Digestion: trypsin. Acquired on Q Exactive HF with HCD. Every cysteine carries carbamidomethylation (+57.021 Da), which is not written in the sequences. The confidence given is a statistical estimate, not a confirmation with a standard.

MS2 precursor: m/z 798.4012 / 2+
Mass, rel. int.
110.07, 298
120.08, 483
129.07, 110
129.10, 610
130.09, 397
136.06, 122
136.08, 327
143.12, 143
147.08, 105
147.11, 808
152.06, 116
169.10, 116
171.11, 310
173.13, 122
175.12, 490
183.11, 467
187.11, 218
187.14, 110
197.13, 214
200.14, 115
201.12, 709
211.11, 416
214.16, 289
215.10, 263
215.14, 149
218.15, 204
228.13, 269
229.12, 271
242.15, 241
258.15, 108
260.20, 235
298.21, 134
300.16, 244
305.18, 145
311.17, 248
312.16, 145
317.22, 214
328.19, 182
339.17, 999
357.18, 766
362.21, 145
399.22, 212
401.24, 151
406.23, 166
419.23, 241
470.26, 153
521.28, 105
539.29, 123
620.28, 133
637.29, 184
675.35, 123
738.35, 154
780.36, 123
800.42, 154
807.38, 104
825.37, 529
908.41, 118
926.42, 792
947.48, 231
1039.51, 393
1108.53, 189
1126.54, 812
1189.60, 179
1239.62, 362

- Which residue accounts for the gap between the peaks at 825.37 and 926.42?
  Gap 101.05: threonine (T), residue mass 101.05.

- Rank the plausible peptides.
  1. EVQLSLTSTW[+31.9898]GSQK, 90%

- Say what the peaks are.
  147.11 = y1 | 362.21 = y3 | 419.23 = y4 | 637.29 = y5 | 825.37 = y7 | 926.42 = y8 | 1039.51 = y9 | 1126.54 = y10 | 1239.62 = y11 | 229.12 = b2 | 357.18 = b3 | 470.26 = b4 | 129.10 = y1-H2O | 130.09 = y1-NH3 | 258.15 = y2-NH3 | 908.41 = y8-H2O | 1108.53 = y10-H2O | 211.11 = b2-H2O | 339.17 = b3-H2O | 539.29 = b5-H2O | 201.12 = a2 | 187.14 = internal-LT-CO | 197.13 = internal-LT-H2O | 200.14 = internal-VQ-CO | 214.16 = internal-QL-CO | 215.14 = internal-LT | 228.13 = internal-VQ | 242.15 = internal-QL

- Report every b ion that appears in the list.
  b2, b3 and b4.